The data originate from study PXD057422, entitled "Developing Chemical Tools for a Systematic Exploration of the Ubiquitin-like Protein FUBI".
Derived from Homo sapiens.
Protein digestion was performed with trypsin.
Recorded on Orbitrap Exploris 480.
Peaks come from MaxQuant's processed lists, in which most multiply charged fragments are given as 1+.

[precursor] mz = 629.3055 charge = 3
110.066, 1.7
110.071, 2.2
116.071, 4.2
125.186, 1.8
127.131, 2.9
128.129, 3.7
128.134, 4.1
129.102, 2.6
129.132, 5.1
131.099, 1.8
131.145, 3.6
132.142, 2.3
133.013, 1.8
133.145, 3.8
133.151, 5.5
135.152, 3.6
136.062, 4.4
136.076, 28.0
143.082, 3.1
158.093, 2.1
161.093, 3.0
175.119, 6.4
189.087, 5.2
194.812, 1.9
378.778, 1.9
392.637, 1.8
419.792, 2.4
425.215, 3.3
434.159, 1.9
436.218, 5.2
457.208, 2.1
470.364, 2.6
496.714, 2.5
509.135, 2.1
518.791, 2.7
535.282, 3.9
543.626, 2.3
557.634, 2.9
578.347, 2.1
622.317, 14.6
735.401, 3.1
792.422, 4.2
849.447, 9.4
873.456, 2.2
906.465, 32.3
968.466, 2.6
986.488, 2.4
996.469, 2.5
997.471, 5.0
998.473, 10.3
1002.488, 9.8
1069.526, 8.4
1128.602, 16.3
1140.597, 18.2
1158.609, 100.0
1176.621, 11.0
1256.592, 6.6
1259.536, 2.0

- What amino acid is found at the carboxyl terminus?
  R (arginine).

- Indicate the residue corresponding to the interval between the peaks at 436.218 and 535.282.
  The separation is 99.064, consistent with valine (V) at residue mass 99.068.

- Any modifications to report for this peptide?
  Yes. The peptide carries the following: carbamidomethylation on C3.

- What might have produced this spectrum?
  1) GSC[+57.0215]RAPSTYGGGLSVSSSR, 90%

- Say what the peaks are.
  y10 at 906.465; immonium Y at 136.076; y6 at 622.317; y9 at 849.447; y11 at 1069.526; y1 at 175.119; y4 at 436.218; y8 at 792.422; y5 at 535.282; y7 at 735.401; y1-NH3 at 158.093

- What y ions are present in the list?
  y1, y4, y5, y6, y7, y8, y9, y10 and y11.

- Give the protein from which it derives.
  Keratin, type I cytoskeletal 14 (KRT14, P02533), residues 38 to 56.

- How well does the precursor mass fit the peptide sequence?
  The error is +10.5 ppm relative to the theoretical m/z of 629.2989.

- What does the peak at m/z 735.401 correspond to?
  That peak, m/z 735.401, is y7: the last 7 residues (LSVSSSR), charge 1+.